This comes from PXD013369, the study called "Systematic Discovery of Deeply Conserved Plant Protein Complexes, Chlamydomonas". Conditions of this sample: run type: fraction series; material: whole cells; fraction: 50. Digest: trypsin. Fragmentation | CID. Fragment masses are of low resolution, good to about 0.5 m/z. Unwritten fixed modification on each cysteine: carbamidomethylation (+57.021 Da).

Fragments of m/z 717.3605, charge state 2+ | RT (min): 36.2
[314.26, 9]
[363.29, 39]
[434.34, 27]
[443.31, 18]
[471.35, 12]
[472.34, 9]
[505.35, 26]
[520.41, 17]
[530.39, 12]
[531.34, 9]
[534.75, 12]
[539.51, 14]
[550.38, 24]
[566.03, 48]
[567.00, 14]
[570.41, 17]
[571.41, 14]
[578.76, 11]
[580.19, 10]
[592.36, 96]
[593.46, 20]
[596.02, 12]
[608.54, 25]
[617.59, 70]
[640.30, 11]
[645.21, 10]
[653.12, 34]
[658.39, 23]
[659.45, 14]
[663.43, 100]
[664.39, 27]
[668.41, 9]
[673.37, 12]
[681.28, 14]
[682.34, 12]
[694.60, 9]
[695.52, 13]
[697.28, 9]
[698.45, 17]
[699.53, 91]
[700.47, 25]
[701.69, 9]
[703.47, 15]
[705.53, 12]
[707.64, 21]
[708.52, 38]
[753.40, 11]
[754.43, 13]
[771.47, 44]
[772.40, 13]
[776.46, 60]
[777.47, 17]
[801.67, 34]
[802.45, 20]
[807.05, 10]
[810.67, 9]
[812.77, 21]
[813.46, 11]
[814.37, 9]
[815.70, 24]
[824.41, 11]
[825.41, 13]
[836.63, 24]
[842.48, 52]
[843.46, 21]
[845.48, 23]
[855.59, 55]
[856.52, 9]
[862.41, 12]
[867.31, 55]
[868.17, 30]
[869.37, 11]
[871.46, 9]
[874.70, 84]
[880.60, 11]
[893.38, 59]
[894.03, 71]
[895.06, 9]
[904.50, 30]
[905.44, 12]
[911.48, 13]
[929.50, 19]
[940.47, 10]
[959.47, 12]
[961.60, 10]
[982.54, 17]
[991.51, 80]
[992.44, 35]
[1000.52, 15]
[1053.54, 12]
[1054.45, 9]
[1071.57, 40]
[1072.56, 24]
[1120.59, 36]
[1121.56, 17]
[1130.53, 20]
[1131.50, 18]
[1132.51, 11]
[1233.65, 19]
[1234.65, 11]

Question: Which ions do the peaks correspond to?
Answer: {"y(3)": 363.29, "y(4)": 434.34, "y(5)": 505.35, "y(6)": 592.36, "y(7)": 663.43, "y(8)": 776.46, "y(9)": 904.50, "y(10)": 991.51, "y(11)": 1120.59, "y(12)": 1233.65, "y(12)^2+": 617.59, "b(3)": 314.26, "b(4)": 443.31, "b(5)": 530.39, "b(6)": 658.39, "b(7)": 771.47, "b(8)": 842.48, "b(9)": 929.50, "b(10)": 1000.52, "b(11)": 1071.57, "b(6)-18": 640.30, "b(7)-18": 753.40, "b(7)-17": 754.43, "b(8)-17": 825.41, "b(9)-18": 911.48, "b(10)-18": 982.54, "b(11)-18": 1053.54, "prec-18^2+": 708.52, "y(6) 13C": 593.46, "y(7) 13C": 664.39, "b(7) 13C": 772.40, "y(8) 13C": 777.47, "b(8) 13C": 843.46, "y(9) 13C": 905.44, "y(10) 13C": 992.44, "b(11)-18 13C": 1054.45, "b(11) 13C": 1072.56, "y(11) 13C": 1121.56, "y(12) 13C": 1234.65}

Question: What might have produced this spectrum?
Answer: AELESQLASAASEK
Certainty: confident
Could also be: none close

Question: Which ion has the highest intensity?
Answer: The identity of the m/z 663.43 peak is y(7): the last 7 residues (ASAASEK), charge 1+.

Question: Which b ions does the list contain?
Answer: b3, b4, b5, b6, b7, b8, b9, b10 and b11.

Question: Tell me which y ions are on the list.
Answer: y3, y4, y5, y6, y7, y8, y9, y10, y11 and y12.

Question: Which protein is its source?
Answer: Uncharacterized protein (CHLRE_16g656950v5, A0A2K3CT91), residues 2361 to 2374.